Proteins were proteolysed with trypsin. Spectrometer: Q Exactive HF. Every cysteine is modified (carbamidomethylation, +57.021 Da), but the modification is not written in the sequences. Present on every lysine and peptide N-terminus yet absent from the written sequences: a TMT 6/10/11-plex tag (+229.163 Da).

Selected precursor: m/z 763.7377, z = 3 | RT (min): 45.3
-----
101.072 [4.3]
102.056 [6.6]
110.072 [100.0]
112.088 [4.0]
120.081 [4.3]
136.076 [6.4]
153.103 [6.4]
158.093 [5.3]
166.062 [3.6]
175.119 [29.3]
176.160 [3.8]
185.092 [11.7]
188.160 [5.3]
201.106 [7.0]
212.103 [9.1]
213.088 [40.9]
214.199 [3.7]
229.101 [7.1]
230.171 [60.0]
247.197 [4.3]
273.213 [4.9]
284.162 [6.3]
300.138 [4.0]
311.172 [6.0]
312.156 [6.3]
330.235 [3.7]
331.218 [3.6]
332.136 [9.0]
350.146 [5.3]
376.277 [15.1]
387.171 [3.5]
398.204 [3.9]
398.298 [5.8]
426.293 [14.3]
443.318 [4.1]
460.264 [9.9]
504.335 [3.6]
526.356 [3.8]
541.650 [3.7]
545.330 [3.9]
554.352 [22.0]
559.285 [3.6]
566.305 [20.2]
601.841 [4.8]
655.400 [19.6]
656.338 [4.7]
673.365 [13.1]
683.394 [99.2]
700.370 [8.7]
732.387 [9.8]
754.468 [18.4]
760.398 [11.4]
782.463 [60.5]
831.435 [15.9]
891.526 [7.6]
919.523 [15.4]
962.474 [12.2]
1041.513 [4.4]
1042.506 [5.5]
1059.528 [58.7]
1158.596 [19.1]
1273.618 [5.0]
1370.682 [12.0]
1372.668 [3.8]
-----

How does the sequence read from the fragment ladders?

For precursor m/z 763.7377 and charge 3+: neutral mass 2288.191 Da.

y ions, from the C-terminus, starting at water plus a proton (19.018):
y1 175.119: +156.101 = R
y(n) 673.365: +498.246 = residues left unassigned
y(n) 760.398: +87.033 = S
y(n) 831.435: +71.037 = A
y(n) 962.474: +131.039 = M
y(n) 1059.528: +97.054 = P
y(n) 1158.596: +99.068 = V
y(n) 1273.618: +115.022 = D
y(n) 1370.682: +97.064 = P
Final y -> MH+: 918.52 = residues left unassigned

In the b series, reading runs from the N-terminus and begins at a proton (1.007):
b2 426.293: +425.286 = a gap that could be P + V, after taking off the terminal +229.16
b3 554.352: +128.059 = Q
b4 683.394: +129.042 = E
b5 782.463: +99.069 = V
b6 919.523: +137.060 = H

So far the sequence reads (425.286 Da)QEVHPDVPMAS(498.246 Da)R, with masses in place of the unread parts.

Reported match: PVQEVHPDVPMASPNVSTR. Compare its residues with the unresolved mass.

425.286 Da is (+229.16)-PV, whose residues add up to 425.284.
498.246 Da is PNVST, whose residues add up to 498.244.
Calculated mass 2288.179 Da; observed 2288.191 Da.

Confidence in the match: 0.99
Fragment matches: 101.072: Imm-Q, 102.056: Imm-E, 110.072: Imm-H, 112.088: Imm-R-NH3, 158.093: y1-NH3, 175.119: y1, 185.092: internal-SP, 201.106: internal-PM-CO, 212.103: internal-PN, 213.088: internal-PD, 229.101: internal-PM, 230.171: tag ion, 300.138: internal-PMA, 311.172: internal-PNV, 312.156: internal-PDV, 350.146: internal-HPD, 387.171: internal-PMAS, 398.204: internal-SPNV, 398.298: a2, 426.293: b2, 460.264: b6++, 526.356: a3, 554.352: b3, 559.285: y5-NH3, 566.305: b8++, 655.400: a4, 656.338: y6-NH3, 673.365: y6, 683.394: b4, 754.468: a5, 760.398: y7, 782.463: b5, 831.435: y8, 891.526: a6, 919.523: b6, 962.474: y9, 1041.513: y10-H2O, 1042.506: y10-NH3, 1059.528: y10, 1158.596: y11, 1273.618: y12, 1370.682: y13